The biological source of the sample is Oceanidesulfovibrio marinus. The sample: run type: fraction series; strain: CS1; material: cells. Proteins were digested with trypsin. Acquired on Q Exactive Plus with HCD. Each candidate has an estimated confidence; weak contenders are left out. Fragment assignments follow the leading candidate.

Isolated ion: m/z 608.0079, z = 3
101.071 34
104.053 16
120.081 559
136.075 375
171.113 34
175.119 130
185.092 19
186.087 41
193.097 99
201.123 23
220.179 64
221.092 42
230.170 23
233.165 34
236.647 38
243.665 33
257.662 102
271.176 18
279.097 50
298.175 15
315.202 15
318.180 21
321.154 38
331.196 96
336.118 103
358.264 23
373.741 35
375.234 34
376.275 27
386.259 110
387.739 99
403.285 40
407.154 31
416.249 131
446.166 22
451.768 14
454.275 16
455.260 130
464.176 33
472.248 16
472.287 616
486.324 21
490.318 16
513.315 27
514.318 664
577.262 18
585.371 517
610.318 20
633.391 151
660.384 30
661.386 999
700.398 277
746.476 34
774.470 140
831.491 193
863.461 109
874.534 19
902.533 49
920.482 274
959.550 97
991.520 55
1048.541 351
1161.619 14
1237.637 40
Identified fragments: imm(Q) 101.071 | imm(F) 120.081 | imm(Y) 136.075 | internal IG 171.113 | y1 175.119 | internal PS 185.092 | internal GAG 186.087 | internal GY-CO 193.097 | internal SI 201.123 | internal GY 221.092 | intact tag 230.170 | y4²⁺ 236.647 | y2-NH3 271.176 | internal YD 279.097 | internal IPS 298.175 | internal FIG 318.180 | internal GYD 336.118 | a2 358.264 | y3 375.234 | b2 386.259 | internal AGYD 407.154 | y4-H2O 454.275 | y4-NH3 455.260 | y4 472.287 | a3 486.324 | b3 514.318 | y5 585.371 | a4 633.391 | b4 661.386 | y6 700.398 | a5 746.476 | b5 774.470 | b6 831.491 | y7 863.461 | a7 874.534 | b7 902.533 | y8 920.482 | b8 959.550 | y9 991.520 | y10 1048.541 | y11 1161.619 | b10 1237.637
Proposed peptides:
1) (+229.16)-GVQFIGAGYDIPSIR: 0.99
Monoisotopic mass: 1820.9988 Da
Error: +1.7 ppm
Matched intensity: 88%
Bond coverage: 12 of 14
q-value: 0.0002